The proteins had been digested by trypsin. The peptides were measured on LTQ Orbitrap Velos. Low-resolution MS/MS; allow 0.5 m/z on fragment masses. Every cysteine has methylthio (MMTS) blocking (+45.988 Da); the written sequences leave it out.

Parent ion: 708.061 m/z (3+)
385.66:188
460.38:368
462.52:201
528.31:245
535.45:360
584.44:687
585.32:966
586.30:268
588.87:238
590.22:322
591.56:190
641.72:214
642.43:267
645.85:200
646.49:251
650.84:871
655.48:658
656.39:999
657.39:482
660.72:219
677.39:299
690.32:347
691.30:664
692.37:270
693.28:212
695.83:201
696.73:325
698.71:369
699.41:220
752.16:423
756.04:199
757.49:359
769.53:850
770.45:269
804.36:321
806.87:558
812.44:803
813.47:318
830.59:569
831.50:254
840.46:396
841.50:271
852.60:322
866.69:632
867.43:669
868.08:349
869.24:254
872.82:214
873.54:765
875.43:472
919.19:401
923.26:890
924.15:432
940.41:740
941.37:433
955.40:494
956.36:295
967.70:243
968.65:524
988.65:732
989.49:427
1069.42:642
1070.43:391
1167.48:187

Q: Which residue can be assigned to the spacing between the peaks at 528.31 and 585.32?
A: Subtraction gives 57.01, which matches the residue mass of glycine (G) (57.02).

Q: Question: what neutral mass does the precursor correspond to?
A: Neutral mass = 3 × (m/z − 1.00728) = 2121.161 Da.

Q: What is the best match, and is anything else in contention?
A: RFGVPVIADGGIQNIGHIMK
Confidence in the match: secure

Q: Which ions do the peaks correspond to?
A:
y4: 528.31
y5 +G: 585.32
y7 +NI: 812.44
y8 +Q: 940.41
y11 +GGI: 1167.48
y11++: 584.44
y12++ +D: 641.72
y13++ +A: 677.39
b4: 460.38
b7++ +PVI: 385.66
b8 +A: 840.46
b9 +D: 955.40
b11++ +GG: 535.45
b17++: 866.69
b18++ +I: 923.26
b19++ +M: 988.65
b7 or b15++: 769.53
y5 iso1: 586.30
y7 iso1: 813.47
b8 iso1: 841.50
y8 iso1: 941.37
b9 iso1: 956.36